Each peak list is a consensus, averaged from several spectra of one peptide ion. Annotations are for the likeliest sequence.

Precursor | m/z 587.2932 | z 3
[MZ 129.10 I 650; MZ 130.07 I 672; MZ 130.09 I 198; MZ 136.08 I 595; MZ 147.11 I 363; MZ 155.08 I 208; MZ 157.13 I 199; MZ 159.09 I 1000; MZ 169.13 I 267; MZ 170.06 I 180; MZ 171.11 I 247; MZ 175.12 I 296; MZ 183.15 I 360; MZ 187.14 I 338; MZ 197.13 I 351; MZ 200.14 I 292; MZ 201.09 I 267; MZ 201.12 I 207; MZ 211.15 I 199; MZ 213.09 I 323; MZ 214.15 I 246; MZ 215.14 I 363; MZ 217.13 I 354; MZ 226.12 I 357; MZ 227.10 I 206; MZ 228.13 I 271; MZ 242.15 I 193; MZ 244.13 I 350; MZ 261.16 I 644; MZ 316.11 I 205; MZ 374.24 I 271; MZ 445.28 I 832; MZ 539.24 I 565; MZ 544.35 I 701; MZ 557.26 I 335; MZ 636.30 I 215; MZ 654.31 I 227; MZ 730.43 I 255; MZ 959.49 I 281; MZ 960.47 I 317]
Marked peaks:
y1	147.11
y2	261.16
y3	374.24
y4	445.28
y5	544.35
y6	730.43
y8	959.49
b2	242.15
b5	557.26
b6	654.31
y1-H2O	129.10
y1-NH3	130.09
y2-NH3	244.13
b5-H2O	539.24
b6-H2O	636.30
a2	214.15
internal VA	171.11
internal LN-CO	200.14
internal AE	201.09
internal DP	213.09
internal LN	228.13
internal AED	316.11
imm. W	159.09
Match: QLAEDPFN(deam)NWVALNK
Confidence in the match: low, 60%
Could also be: QLAEDPFNN(deam)WVALNK (low, 40%)
Localization is not certain.

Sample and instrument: The specimen is from Escherichia coli. Fragmentation technique: HCD.